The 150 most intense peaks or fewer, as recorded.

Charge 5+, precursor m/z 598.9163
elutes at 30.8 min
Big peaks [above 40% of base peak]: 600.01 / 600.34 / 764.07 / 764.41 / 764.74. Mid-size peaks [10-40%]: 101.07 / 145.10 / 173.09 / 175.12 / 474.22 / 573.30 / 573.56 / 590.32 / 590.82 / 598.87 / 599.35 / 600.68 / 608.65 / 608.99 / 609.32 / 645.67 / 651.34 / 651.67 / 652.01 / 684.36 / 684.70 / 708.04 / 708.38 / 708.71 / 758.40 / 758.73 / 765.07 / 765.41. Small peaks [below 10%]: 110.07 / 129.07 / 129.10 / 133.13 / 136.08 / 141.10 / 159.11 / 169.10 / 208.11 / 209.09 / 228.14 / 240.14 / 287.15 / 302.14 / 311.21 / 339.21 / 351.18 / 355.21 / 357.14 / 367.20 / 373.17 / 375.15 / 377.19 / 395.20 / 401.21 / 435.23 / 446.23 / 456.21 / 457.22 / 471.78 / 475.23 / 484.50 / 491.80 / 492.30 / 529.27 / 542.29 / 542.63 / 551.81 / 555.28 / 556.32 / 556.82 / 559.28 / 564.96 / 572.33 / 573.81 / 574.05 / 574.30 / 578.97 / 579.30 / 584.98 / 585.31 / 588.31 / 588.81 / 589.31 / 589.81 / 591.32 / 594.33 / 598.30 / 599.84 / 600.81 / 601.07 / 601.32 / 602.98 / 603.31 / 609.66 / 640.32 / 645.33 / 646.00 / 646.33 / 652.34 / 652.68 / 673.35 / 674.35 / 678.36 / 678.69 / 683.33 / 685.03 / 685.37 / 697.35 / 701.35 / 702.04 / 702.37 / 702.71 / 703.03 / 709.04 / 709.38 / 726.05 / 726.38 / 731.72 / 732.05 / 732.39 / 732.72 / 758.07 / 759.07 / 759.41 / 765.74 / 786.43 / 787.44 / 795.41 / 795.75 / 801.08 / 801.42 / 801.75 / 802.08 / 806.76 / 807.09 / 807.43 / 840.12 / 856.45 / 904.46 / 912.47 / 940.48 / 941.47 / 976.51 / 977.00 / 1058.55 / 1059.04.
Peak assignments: 101.07 [imm. Q] | 141.10 [int(PA-CO)] | 145.10 [a2] | 169.10 [int(PA)] | 173.09 [b2] | 175.12 [y1] | 228.14 [int(VQ)] | 240.14 [int(PAA)] | 302.14 [int(SDV)] | 339.21 [int(PAAV)] | 357.14 [b4-H2O] | 373.17 [int(ASDV)] | 375.15 [b4] | 401.21 [int(SDVV)] | 446.23 [a5] | 456.21 [b5-H2O] | 457.22 [b5-H2O+i] | 474.22 [b5] | 475.23 [b5+i] | 491.80 [y7²⁺] | 542.29 [y13³⁺] | 542.63 [y13³⁺+i] | 555.28 [b6-H2O] | 556.32 [y8²⁺] | 556.82 [y8²⁺+i] | 584.98 [y14³⁺] | 585.31 [y14³⁺+i] | 608.65 [y15³⁺] | 608.99 [y15³⁺+i] | 609.32 [y15³⁺+2i] | 609.66 [y15³⁺+3i] | 651.34 [y16³⁺] | 651.67 [y16³⁺+i] | 652.01 [y16³⁺+2i] | 652.34 [y16³⁺+3i] | 683.33 [b7-H2O] | 684.36 [y17³⁺] | 684.70 [y17³⁺+i] | 685.03 [y17³⁺+2i] | 701.35 [b7] | 708.04 [y18³⁺] | 708.38 [y18³⁺+i] | 708.71 [y18³⁺+2i] | 709.04 [y18³⁺+3i] | 731.72 [y19³⁺] | 732.05 [y19³⁺+i] | 732.39 [y19³⁺+2i] | 732.72 [y19³⁺+3i] | 764.07 [y20³⁺] | 764.41 [y20³⁺+i] | 764.74 [y20³⁺+2i] | 765.07 [y20³⁺+3i] | 806.76 [y21³⁺] | 807.09 [y21³⁺+i] | 807.43 [y21³⁺+2i] | 912.47 [y15²⁺] | 940.48 [b10] | 976.51 [y16²⁺] | 977.00 [y16²⁺+i]
Top hit: TASDVVQPAAVQAQGQVNDENRRPQRR, 0.99
PTMs: none | Molecular formula: C121H204N46O43 | Intensity explained: 49% | From protein: Protein LSM14 homolog B (LSM14B, Q9BX40) | Protein positions: 196-222 | Species: Homo sapiens

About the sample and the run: Species of origin: Homo sapiens. Experimental condition: extract: whole proteome; method: triplex SILAC (light/medium/heavy), basic reversed-phase fractionation, Q Exactive; silac mix: light DMSO, medium lenalidomide 1 uM, heavy lenalidomide 10 uM; fraction: 19. Proteolysis: trypsin. Fragmented by HCD.